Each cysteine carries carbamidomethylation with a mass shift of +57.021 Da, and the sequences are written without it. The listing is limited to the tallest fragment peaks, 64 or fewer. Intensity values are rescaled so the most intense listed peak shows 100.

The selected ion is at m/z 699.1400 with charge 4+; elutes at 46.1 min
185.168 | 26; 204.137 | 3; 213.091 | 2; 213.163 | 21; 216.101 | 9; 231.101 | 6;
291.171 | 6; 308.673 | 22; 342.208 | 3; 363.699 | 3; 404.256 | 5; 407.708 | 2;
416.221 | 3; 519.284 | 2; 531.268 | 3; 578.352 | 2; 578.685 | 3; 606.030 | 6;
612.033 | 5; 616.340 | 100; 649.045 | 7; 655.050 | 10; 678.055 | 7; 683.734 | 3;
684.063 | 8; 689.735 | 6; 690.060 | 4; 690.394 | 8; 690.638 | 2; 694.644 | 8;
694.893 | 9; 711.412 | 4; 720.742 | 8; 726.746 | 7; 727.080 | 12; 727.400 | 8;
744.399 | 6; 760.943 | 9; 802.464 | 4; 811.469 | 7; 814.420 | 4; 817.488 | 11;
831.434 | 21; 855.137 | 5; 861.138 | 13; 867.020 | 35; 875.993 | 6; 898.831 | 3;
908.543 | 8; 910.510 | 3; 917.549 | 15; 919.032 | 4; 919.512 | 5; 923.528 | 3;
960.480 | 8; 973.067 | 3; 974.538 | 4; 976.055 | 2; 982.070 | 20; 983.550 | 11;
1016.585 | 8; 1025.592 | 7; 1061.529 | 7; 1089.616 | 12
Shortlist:
1. VLEAAVAAKKRFSVYVTESQPDLSGK, probability 0.99
PTMs: none
Formula: C125H205N33O39
Explained intensity: 78%
From protein: Translation initiation factor eIF2B subunit alpha (EIF2B1, Q14232)
Residues whose order the peaks leave open: A4-Y15, G25-K26
Annotated peaks:
185.168	a2
204.137	y2
213.091	internal PD
213.163	b2
216.101	internal SQ
231.101	internal TE
291.171	y3
308.673	y6^2
342.208	b3
363.699	y7-18^2
404.256	y4
407.708	y8-17^2
416.221	y8^2
519.284	y5
531.268	y10^2
578.352	b16^3
578.685	b16^3 isotope
612.033	b17^3
616.340	y6
655.050	b18^3
684.063	b19^3
694.644	prec-18^4
694.893	prec-17^4
726.746	b20^3
727.080	b20^3 isotope
744.399	y7
817.488	b15^2
831.434	y8
861.138	y24^3
867.020	b16^2
898.831	y25^3
908.543	b17-18^2
917.549	b17^2
960.480	y9
973.067	b18-18^2
982.070	b18^2
1016.585	b19-18^2
1025.592	b19^2
1061.529	y10
1089.616	b20^2

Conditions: Sample: Homo sapiens. Proteins were digested with trypsin. Fragmentation was carried out by HCD.